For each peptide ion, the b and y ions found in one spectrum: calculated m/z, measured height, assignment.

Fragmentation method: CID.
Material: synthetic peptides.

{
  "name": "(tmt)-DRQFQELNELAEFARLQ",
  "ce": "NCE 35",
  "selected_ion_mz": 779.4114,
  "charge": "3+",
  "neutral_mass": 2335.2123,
  "mz": [251.15, 315.18, 345.20, 388.72, 416.26, 452.75, 487.30, 501.30, 517.27, 573.81, 595.81, 629.36, 630.83, 634.37, 695.35, 716.88, 751.89, 763.41, 787.41, 834.45, 851.93, 904.48, 925.47, 947.53, 960.99, 996.52, 1033.53, 1039.04, 1076.57, 1095.58, 1146.61, 1190.62, 1260.65, 1303.70, 1389.70, 1432.74, 1502.78, 1707.87],
  "intensity": [2, 2, 11, 2, 5, 8, 9, 3, 58, 20, 1, 2, 71, 40, 100, 2, 49, 32, 29, 68, 76, 5, 19, 41, 17, 25, 8, 7, 16, 5, 7, 18, 4, 10, 4, 2, 1, 1],
  "ann": ["b(2)(2+)", "b(3)(2+)", "b(1)", "b(4)(2+)", "y(3)", "b(5)(2+)", "y(4)", "b(2)", "b(6)(2+)", "b(7)(2+)", "y(10)(2+)", "b(3)", "b(8)(2+)", "y(5)", "b(9)(2+)", "y(12)(2+)", "b(10)(2+)", "y(6)", "b(11)(2+)", "y(7)", "b(12)(2+)", "b(5)", "b(13)(2+)", "y(8)", "b(14)(2+)", "y(16)(2+)", "b(6)", "b(15)(2+)", "y(9)", "b(16)(2+)", "b(7)", "y(10)", "b(8)", "y(11)", "b(9)", "y(12)", "b(10)", "y(14)"]
}

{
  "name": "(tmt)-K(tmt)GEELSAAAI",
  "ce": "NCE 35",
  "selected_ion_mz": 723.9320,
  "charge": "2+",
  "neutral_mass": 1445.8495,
  "mz": [508.31, 551.83, 587.43, 622.87, 644.45, 658.38, 773.49, 902.53, 1015.62],
  "intensity": [6, 17, 41, 100, 3, 84, 1, 2, 2],
  "ann": ["b(5)(2+)", "b(6)(2+)", "b(1)", "b(8)(2+)", "b(2)", "b(9)(2+)", "b(3)", "b(4)", "b(5)"]
}

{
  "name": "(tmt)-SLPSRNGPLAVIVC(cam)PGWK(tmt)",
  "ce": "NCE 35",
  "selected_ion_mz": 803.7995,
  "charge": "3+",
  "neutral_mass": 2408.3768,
  "mz": [317.20, 358.72, 376.28, 385.74, 430.29, 438.73, 442.76, 471.27, 488.27, 519.80, 527.34, 544.81, 562.36, 576.34, 594.34, 611.86, 614.37, 619.38, 629.86, 661.39, 686.40, 716.43, 717.94, 734.93, 763.44, 767.47, 770.47, 847.48, 876.46, 884.52, 896.01, 898.51, 924.52, 941.54, 975.53, 990.56, 1017.56, 1047.10, 1088.61, 1151.67, 1187.68, 1222.71, 1258.72, 1321.78, 1434.86, 1533.93, 1693.96],
  "intensity": [5, 8, 19, 3, 9, 8, 2, 2, 1, 1, 1, 1, 16, 10, 2, 32, 2, 16, 1, 89, 2, 97, 100, 3, 3, 76, 9, 55, 42, 1, 1, 1, 11, 2, 26, 19, 7, 3, 13, 3, 4, 3, 2, 7, 5, 7, 2],
  "ann": ["b(1)", "y(4)(2+)", "y(1)", "b(5)(2+)", "b(2)", "y(5)(2+)", "b(6)(2+)", "b(7)(2+)", "y(6)(2+)", "b(8)(2+)", "b(3)", "y(7)(2+)", "y(2)", "b(9)(2+)", "y(8)(2+)", "b(10)(2+)", "b(4)", "y(3)", "y(9)(2+)", "b(11)(2+)", "y(10)(2+)", "y(4)", "b(12)(2+)", "y(11)(2+)", "y(12)(2+)", "b(13)(2+)", "b(5)", "b(14)(2+)", "y(5)", "b(6)", "b(15)(2+)", "y(14)(2+)", "b(16)(2+)", "b(7)", "y(6)", "y(16)(2+)", "b(17)(2+)", "y(17)(2+)", "y(7)", "b(9)", "y(8)", "b(10)", "y(9)", "b(11)", "b(12)", "b(13)", "b(14)"]
}

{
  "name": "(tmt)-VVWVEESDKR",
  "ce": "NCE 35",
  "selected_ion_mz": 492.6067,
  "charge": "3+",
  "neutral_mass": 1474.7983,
  "mz": [152.11, 175.12, 209.62, 253.14, 303.21, 317.66, 329.24, 382.18, 418.24, 428.31, 431.72, 505.27, 524.76, 574.29, 614.39, 634.32, 651.35, 713.45, 763.36, 842.50, 862.43, 971.54, 1173.60],
  "intensity": [4, 17, 1, 5, 99, 10, 7, 19, 10, 41, 15, 26, 1, 4, 100, 50, 2, 77, 66, 34, 8, 4, 10],
  "ann": ["y(2)(2+)", "y(1)", "y(3)(2+)", "y(4)(2+)", "y(2)", "y(5)(2+)", "b(1)", "y(6)(2+)", "y(3)", "b(2)", "y(7)(2+)", "y(4)", "y(8)(2+)", "y(9)(2+)", "b(3)", "y(5)", "b(9)(2+)", "b(4)", "y(6)", "b(5)", "y(7)", "b(6)", "b(8)"]
}

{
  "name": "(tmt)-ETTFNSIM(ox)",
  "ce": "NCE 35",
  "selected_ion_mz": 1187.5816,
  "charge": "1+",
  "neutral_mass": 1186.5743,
  "mz": [359.21, 460.26, 561.31, 708.38, 822.42, 829.38, 909.45, 1022.54],
  "intensity": [2, 4, 7, 14, 26, 2, 43, 100],
  "ann": ["b(1)", "b(2)", "b(3)", "b(4)", "b(5)", "y(7)", "b(6)", "b(7)"]
}

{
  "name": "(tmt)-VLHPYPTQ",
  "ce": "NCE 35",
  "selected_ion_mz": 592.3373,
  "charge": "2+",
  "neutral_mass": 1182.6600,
  "mz": [248.12, 329.24, 338.72, 345.18, 420.25, 442.32, 468.78, 508.24, 519.30, 579.38, 605.29, 676.43, 839.50],
  "intensity": [6, 2, 1, 54, 13, 7, 2, 3, 8, 44, 17, 2, 100],
  "ann": ["y(2)", "b(1)", "b(4)(2+)", "y(3)", "b(5)(2+)", "b(2)", "b(6)(2+)", "y(4)", "b(7)(2+)", "b(3)", "y(5)", "b(4)", "b(5)"]
}

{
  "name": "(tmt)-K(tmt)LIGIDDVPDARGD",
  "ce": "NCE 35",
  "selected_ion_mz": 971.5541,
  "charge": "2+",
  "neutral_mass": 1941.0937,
  "mz": [418.20, 480.21, 533.23, 587.43, 607.38, 630.28, 656.92, 700.51, 729.35, 762.96, 798.47, 813.60, 844.38, 870.62, 876.52, 905.04, 959.41, 983.70, 1072.49, 1098.73, 1129.51, 1213.76, 1242.60, 1312.82, 1355.68, 1524.90],
  "intensity": [47, 1, 5, 19, 7, 9, 3, 11, 72, 2, 2, 16, 30, 7, 13, 20, 2, 6, 1, 45, 10, 100, 5, 16, 7, 40],
  "ann": ["y(4)", "y(9)(2+)", "y(5)", "b(1)", "b(7)(2+)", "y(6)", "b(8)(2+)", "b(2)", "y(7)", "b(10)(2+)", "b(11)(2+)", "b(3)", "y(8)", "b(4)", "b(12)(2+)", "b(13)(2+)", "y(9)", "b(5)", "y(10)", "b(6)", "y(11)", "b(7)", "y(12)", "b(8)", "y(13)", "b(10)"]
}

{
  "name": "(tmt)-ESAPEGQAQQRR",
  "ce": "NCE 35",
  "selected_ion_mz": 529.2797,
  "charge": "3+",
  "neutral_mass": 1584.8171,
  "mz": [166.11, 175.12, 230.14, 294.17, 329.69, 331.22, 359.21, 393.72, 422.23, 446.24, 459.28, 486.75, 517.28, 535.28, 570.80, 587.34, 614.33, 658.37, 706.36, 743.38, 786.43, 800.40, 843.45, 928.46, 999.49],
  "intensity": [2, 10, 6, 1, 5, 5, 8, 4, 100, 11, 2, 4, 69, 4, 17, 2, 31, 2, 39, 56, 8, 8, 2, 4, 2],
  "ann": ["y(2)(2+)", "y(1)", "y(3)(2+)", "y(4)(2+)", "y(5)(2+)", "y(2)", "b(1)", "y(6)(2+)", "y(7)(2+)", "b(2)", "y(3)", "y(8)(2+)", "b(3)", "y(9)(2+)", "y(10)(2+)", "y(4)", "b(4)", "y(5)", "b(11)(2+)", "b(5)", "y(6)", "b(6)", "y(7)", "b(7)", "b(8)"]
}